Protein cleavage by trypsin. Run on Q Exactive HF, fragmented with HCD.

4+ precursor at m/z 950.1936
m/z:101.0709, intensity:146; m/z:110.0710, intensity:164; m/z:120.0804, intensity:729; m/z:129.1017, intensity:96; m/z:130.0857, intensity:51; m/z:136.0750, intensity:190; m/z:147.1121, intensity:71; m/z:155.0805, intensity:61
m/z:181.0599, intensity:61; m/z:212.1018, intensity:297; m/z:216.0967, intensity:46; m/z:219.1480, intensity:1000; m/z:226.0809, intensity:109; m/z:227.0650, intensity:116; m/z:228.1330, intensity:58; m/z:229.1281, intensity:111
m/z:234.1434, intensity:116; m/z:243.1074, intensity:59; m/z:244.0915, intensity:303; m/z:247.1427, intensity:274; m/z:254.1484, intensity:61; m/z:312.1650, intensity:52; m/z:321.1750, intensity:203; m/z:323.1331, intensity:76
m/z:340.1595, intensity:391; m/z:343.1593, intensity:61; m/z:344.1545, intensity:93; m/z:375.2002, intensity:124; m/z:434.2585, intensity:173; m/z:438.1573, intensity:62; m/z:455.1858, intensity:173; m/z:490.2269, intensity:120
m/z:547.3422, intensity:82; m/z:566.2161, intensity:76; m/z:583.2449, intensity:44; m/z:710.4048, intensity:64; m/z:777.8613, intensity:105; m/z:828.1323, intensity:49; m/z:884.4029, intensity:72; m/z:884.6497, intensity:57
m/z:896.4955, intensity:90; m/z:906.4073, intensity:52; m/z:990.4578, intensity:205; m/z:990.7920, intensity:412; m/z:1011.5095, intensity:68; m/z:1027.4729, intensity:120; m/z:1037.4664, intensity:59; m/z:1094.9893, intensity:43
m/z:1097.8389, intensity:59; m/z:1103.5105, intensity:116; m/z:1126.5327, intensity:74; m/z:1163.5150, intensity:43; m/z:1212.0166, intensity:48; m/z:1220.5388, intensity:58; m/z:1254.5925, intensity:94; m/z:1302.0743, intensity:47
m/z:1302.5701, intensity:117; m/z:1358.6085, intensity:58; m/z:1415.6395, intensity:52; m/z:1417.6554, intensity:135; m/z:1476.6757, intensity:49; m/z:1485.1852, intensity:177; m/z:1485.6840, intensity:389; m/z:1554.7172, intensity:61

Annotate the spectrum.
{"y(1)+ +K": 147.1121, "y(2)+ +S": 234.1434, "y(3)+ +S": 321.1750, "y(4)+ +L": 434.2585, "y(5)+ +I": 547.3422, "y(6)+ +Y": 710.4048, "y(8)+ +DW": 1011.5095, "y(9)+ +D": 1126.5327, "y(10)+ +Q": 1254.5925, "y(11)+ +Y": 1417.6554, "y(12)+ +H": 1554.7172, "y(12)++": 777.8613, "y(16)++": 1037.4664, "y(17)++ +D": 1094.9893, "y(18)++ +H": 1163.5150, "y(19)++ +N": 1220.5388, "y(20)++ +Y": 1302.0743, "y(21)++ +L": 1358.6085, "y(24)++ +PGV": 1485.1852, "y(24)+++": 990.4578, "y(27)+++ +PNQ": 1103.5105, "b(2)+ +FV": 247.1427, "b(3)+ +Q": 375.2002, "b(4)+ +D": 490.2269, "y(1)-H2O+": 129.1017, "y(1)-NH3+": 130.0857, "y(19)-NH3++": 1212.0166, "y(24)-NH3++": 1476.6757, "a(2)+": 219.1480, "internal-PG": 155.0805, "internal-PN": 212.1018, "internal-QD-CO": 216.0967, "internal-VQ": 228.1330, "internal-NQ": 243.1074, "internal-QD": 244.0915, "internal-PGV": 254.1484, "internal-PNQ": 340.1595, "internal-VQD": 343.1593, "internal-QDPN": 455.1858, "immonium Q": 101.0709, "immonium H": 110.0710, "immonium F": 120.0804, "immonium Y": 136.0750, "y(24)+++ M+1": 990.7920, "y(20)++ M+1": 1302.5701, "y(24)++ M+1": 1485.6840}

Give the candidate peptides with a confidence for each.
FVQDPNQPGVLYNHDNEYLHYQDDWYILSSK (0.99)

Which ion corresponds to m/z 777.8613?
m/z 777.8613: y(12)++, the last 12 residues (HYQDDWYILSSK), charge 2+.

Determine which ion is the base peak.
The identity of the m/z 219.1480 peak is a(2)+: the first 2 residues (FV), charge 1+, minus CO.